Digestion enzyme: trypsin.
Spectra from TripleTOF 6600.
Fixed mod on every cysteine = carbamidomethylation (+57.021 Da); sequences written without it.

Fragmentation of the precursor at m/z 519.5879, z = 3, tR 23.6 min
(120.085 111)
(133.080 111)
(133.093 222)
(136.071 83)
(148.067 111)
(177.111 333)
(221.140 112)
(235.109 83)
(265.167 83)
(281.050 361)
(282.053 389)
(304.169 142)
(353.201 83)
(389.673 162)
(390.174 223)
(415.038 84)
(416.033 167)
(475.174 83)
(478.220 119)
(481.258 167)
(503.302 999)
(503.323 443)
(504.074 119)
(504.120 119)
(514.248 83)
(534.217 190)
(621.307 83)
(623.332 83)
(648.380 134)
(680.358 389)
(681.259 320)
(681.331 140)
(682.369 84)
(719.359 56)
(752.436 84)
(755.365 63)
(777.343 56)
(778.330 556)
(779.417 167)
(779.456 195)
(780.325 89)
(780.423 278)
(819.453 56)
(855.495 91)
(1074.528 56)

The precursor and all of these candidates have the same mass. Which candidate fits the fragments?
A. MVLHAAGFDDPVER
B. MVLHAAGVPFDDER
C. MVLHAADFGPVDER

Answer: B

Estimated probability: 0.99
Peak identities: 304.169 is y2, 389.673 is y6++, 475.174 is internal PFDD, 481.258 is b4, 534.217 is y4, 623.332 is b6, 680.358 is b7, 681.259 is y5, 778.330 is y6, 779.417 is b8